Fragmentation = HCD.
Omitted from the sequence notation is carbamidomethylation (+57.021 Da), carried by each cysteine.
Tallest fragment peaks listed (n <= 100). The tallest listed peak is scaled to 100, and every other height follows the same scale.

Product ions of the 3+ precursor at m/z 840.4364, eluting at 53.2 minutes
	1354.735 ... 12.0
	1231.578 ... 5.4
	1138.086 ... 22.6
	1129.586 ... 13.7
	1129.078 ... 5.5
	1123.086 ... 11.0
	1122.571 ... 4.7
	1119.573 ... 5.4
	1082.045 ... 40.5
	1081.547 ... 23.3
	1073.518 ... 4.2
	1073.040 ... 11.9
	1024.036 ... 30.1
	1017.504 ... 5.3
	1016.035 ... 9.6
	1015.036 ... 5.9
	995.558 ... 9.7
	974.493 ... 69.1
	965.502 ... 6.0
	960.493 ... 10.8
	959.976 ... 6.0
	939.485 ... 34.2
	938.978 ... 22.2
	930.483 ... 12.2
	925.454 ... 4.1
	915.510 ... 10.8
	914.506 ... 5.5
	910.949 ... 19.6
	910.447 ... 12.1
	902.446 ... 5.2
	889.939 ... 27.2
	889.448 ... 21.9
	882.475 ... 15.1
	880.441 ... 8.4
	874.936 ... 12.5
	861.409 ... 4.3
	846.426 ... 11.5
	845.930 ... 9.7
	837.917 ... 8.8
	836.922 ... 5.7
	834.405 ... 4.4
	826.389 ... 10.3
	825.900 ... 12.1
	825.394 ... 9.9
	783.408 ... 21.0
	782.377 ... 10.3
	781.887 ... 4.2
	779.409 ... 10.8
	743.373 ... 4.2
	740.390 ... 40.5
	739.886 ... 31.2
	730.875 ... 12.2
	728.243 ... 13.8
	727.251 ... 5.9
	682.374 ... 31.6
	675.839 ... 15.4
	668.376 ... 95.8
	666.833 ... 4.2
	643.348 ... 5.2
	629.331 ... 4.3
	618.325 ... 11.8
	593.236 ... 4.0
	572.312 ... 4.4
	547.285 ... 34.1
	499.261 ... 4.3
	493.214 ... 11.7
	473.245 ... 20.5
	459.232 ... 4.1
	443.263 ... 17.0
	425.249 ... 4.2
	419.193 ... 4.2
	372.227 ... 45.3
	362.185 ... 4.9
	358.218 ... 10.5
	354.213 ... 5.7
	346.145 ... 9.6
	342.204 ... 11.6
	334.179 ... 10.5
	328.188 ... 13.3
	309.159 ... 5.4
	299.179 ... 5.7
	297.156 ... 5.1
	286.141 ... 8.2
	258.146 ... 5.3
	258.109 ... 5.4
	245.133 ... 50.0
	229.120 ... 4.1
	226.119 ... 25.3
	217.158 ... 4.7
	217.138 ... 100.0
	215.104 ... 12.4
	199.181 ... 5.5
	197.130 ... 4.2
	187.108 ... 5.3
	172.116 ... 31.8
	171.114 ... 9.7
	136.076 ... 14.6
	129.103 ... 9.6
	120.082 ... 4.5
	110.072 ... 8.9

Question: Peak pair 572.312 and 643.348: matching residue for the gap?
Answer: Spacing 71.036 -> alanine (A), residue mass 71.037.

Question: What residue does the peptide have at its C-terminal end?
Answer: K, that is, lysine.

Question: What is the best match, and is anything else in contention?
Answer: MLLDVAVSPDDRFILTADRDEK (very high)

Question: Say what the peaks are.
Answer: 120.082 -> F immonium, 129.103 -> y1-H2O, 217.138 -> a2, 245.133 -> b2, 258.146 -> y2-H2O, 286.141 -> int DVA, 328.188 -> int LDV, 342.204 -> int LLD, 358.218 -> b3, 473.245 -> b4, 547.285 -> y4, 572.312 -> b5, 643.348 -> b6, 682.374 -> y11++, 730.875 -> y12-H2O++, 739.886 -> y12++, 740.390 -> y12++ isotope, 834.405 -> y7, 836.922 -> y14-H2O++, 845.930 -> y14++, 846.426 -> y14++ isotope, 880.441 -> y15-H2O++, 889.448 -> y15++, 938.978 -> y16++, 939.485 -> y16++ isotope, 965.502 -> y17-H2O++, 974.493 -> y17++, 1015.036 -> y18-H2O++, 1024.036 -> y18++, 1073.040 -> y19-NH3++, 1081.547 -> y19++, 1082.045 -> y19++ isotope, 1122.571 -> b20++, 1129.078 -> y20-H2O++, 1129.586 -> y20-NH3++, 1138.086 -> y20++

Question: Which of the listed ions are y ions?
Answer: y4, y7, y11, y12, y14, y15, y16, y17, y18, y19 and y20.

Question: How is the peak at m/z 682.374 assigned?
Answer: The identity of the m/z 682.374 peak is y11++: the last 11 residues (RFILTADRDEK), charge 2+.

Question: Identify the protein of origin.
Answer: tRNA (guanine-N(7)-)-methyltransferase non-catalytic subunit WDR4 (WDR4, P57081), residues 147 to 168.